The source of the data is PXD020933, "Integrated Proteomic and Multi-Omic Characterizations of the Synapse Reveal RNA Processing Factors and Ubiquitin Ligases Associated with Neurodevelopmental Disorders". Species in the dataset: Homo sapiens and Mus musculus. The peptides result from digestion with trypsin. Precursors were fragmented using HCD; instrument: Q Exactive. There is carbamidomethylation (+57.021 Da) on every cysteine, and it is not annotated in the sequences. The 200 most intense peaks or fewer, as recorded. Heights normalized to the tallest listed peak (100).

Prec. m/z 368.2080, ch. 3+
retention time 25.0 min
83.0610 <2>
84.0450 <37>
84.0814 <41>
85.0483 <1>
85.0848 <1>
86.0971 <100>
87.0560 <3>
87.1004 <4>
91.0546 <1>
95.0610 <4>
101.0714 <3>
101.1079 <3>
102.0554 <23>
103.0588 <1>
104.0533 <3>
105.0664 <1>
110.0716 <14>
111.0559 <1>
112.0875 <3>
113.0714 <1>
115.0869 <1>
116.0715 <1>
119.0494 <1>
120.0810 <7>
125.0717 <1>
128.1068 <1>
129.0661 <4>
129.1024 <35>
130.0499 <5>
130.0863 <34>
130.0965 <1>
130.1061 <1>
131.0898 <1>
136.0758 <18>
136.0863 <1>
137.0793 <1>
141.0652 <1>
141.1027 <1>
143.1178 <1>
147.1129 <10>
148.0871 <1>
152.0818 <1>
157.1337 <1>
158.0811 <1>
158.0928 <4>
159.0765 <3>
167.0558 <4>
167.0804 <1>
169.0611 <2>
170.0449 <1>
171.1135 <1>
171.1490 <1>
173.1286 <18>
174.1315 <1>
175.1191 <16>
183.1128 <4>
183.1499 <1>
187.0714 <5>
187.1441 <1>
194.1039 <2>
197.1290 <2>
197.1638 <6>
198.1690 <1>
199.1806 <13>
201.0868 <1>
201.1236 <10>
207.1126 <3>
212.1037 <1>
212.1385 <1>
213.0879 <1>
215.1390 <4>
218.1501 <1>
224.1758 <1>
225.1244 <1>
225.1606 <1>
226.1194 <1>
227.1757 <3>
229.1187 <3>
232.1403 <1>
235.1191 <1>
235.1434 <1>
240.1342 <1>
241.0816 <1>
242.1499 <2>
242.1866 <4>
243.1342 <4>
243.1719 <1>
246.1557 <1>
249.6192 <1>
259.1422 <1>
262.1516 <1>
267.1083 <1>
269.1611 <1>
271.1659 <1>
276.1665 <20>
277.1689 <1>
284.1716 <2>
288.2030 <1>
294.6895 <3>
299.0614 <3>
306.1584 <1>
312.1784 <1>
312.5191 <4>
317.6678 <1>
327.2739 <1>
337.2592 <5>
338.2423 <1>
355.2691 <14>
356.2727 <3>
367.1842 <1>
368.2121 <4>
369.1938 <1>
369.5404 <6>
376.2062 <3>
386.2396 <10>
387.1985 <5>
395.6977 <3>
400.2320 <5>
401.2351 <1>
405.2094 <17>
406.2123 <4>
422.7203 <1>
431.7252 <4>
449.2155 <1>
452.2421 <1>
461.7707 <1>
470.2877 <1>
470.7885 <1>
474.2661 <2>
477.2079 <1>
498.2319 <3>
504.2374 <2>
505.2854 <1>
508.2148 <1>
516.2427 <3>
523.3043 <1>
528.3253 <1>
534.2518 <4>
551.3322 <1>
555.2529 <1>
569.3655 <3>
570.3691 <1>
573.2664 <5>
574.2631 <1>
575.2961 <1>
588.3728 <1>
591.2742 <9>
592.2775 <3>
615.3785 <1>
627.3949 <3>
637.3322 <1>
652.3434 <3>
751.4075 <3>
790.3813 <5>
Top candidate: KVELVEETR [highly likely, 90%]
Mods: none
Monoisotopic mass: 1101.6030 Da
Error: -0.7 ppm
From protein: Regulator of G-protein signaling 22 (RGS22, Q8NE09)
Residues: 787-795
Observed mass: 1101.602 Da
Peaks accounted for: 86.0971 = imm L/I, 84.0814 = imm K-17, 84.0450 = imm E-18, 102.0554 = imm E, 276.1665 = y2, 405.2094 = y3, 175.1191 = y1, 387.1985 = y3-18, 534.2518 = y4, 158.0928 = y1-17, 87.1004 = imm L/I iso1, 406.2123 = y3 iso1, 516.2427 = y4-18, 112.0875 = imm R-17, 101.1079 = a1, 569.3655 = b5, 194.1039 = y3-18^2, 277.1689 = y2 iso1, 85.0848 = imm K-17 iso1, 570.3691 = b5 iso1, 85.0483 = imm E-18 iso1, 103.0588 = imm E iso1, 259.1422 = y2-17